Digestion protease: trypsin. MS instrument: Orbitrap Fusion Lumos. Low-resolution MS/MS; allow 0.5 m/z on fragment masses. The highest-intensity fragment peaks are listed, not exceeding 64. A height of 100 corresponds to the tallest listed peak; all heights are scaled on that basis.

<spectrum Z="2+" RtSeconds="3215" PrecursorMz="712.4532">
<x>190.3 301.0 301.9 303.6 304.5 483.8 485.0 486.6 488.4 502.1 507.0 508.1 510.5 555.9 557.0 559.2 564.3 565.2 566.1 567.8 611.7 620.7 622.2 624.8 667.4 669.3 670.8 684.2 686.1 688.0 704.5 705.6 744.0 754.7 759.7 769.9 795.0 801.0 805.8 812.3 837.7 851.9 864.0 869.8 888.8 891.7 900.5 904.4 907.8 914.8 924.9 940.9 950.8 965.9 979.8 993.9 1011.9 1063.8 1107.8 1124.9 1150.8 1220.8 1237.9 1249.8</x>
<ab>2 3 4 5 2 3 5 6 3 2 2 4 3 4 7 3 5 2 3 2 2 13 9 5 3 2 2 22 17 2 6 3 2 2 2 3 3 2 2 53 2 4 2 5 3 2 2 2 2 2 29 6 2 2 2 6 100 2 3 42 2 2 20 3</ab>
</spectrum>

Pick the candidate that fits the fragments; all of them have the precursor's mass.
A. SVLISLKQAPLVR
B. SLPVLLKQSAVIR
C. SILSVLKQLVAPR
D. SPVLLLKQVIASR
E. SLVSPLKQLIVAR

The peptide is SVLISLKQAPLVR (A). Matched b and y ions: 9 for A, 6 for B, 5 for C, 5 for D and 5 for E.

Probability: 95%
What each peak is: {"b8-H2O": 851.9, "b8": 869.8, "y8": 924.9, "b9": 940.9, "y9-H2O": 993.9, "y9": 1011.9, "y10": 1124.9, "y11": 1237.9, "b12": 1249.8}